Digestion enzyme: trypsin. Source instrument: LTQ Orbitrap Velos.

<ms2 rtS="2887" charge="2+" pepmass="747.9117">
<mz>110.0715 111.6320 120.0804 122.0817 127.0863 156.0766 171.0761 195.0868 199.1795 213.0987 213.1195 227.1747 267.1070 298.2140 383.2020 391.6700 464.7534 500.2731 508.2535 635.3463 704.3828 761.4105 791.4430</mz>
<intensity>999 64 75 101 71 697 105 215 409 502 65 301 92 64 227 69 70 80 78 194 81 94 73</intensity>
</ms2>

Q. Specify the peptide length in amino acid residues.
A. Residue count: 15.

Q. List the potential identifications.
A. IIAAHEVGHALGLGH
Est. probability: 99%

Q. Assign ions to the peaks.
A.
- 156.08: y1
- 213.10: y2
- 383.20: y4
- 704.38: y7
- 761.41: y8
- 227.17: b2
- 298.21: b3
- 635.35: b6
- 791.44: b8
- 464.75: b9²⁺
- 500.27: b10²⁺
- 195.09: y2-H2O
- 199.18: a2
- 267.11: internal-HE
- 110.07: imm H

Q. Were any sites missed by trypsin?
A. None were missed.